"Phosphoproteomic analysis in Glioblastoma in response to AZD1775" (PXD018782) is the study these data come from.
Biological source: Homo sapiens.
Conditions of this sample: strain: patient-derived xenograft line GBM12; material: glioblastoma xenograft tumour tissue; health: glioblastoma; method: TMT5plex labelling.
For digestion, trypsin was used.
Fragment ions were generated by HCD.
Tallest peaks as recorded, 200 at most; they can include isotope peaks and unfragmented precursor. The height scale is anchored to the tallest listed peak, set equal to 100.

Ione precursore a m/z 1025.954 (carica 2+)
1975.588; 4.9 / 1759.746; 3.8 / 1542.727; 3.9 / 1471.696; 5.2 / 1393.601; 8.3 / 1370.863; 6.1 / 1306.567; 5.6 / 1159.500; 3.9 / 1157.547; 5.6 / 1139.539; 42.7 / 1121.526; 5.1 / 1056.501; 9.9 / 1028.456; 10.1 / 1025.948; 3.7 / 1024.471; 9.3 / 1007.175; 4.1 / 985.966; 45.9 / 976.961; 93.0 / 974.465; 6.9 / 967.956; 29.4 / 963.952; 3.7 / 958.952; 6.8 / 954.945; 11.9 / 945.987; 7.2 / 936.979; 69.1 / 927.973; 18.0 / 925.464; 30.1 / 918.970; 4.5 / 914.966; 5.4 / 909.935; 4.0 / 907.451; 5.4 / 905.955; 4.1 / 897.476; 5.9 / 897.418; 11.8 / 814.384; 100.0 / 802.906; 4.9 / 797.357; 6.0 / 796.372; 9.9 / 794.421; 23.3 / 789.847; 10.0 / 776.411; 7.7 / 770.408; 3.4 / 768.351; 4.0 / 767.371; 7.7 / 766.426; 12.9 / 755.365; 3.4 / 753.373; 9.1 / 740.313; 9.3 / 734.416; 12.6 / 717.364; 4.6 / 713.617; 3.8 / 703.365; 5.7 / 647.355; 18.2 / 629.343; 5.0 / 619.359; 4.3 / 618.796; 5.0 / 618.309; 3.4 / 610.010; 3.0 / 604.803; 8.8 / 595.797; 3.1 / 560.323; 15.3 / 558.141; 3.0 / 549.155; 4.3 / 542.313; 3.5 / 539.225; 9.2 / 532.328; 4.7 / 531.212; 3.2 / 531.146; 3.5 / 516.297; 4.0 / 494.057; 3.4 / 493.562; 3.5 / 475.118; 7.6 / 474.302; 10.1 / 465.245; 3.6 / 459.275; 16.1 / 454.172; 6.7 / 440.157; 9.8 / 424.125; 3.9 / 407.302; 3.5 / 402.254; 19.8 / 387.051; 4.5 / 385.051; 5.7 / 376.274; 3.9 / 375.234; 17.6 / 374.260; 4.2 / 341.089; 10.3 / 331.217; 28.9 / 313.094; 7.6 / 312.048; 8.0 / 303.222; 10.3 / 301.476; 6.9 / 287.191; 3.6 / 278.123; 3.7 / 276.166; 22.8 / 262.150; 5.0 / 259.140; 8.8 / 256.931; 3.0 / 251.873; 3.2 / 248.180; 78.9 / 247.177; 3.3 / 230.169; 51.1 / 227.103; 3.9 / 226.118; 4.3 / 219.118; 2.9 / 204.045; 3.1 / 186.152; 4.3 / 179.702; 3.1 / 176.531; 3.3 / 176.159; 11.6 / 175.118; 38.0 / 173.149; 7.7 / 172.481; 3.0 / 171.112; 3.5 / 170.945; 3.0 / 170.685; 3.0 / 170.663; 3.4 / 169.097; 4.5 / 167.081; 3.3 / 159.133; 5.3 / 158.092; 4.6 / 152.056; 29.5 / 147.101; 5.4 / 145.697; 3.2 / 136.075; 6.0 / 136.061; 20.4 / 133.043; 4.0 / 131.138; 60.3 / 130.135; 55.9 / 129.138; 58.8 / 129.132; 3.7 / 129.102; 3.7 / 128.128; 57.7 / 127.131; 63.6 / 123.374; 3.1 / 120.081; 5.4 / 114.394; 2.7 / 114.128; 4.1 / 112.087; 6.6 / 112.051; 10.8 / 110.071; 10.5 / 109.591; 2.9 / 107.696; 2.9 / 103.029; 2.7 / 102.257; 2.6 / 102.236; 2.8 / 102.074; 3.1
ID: [TMT6plex]-TAGTSFMMT[Phospho]PY[Phospho]VVTR (almost certain)
Modifications: a TMT 6/10/11-plex tag on the N-terminus, phosphorylation on T9 and phosphorylation on Y11
Elemental formula: C81[13C]4H138N19[15N]O30P2S2
Backbone bonds with an ion: 13 of 14
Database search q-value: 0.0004
Observed mass: 2049.893 Da
Residues whose order the peaks leave open: P10-Y11
Assigned peaks: 112.087 [R-NH3 immonium]; 120.081 [F immonium]; 127.131 [reporter ion]; 128.128 [reporter ion]; 129.132 [reporter ion]; 129.138 [reporter ion]; 130.135 [reporter ion]; 131.138 [reporter ion]; 136.075 [Y immonium]; 158.092 [y1-NH3]; 175.118 [y1]; 230.169 [cleaved tag]; 259.140 [y2-NH3]; 276.166 [y2]; 303.222 [a1]; 313.094 [int. PY[Phospho]-CO]; 331.217 [b1]; 341.089 [int. PY[Phospho]]; 374.260 [a2]; 375.234 [y3]; 402.254 [b2]; 440.157 [int. PY[Phospho]V]; 459.275 [b3]; 474.302 [y4]; 532.328 [a4]; 539.225 [int. PY[Phospho]VV]; 542.313 [b4-H2O]; 560.323 [b4]; 619.359 [a5]; 629.343 [b5-H2O]; 647.355 [b5]; 766.426 [a6]; 776.411 [b6-H2O]; 794.421 [b6]; 796.372 [y6-H2O]; 797.357 [y6-NH3]; 814.384 [y6]; 897.418 [y7-H3PO4]; 907.451 [b7-H2O]; 925.464 [b7]; 976.961 [p-H3PO4++]; 1025.948 [p++]; 1028.456 [y8-H3PO4]; 1056.501 [b8]; 1139.539 [b9-H3PO4]; 1159.500 [y9-H3PO4]; 1306.567 [y10-H3PO4]; 1393.601 [y11-H3PO4]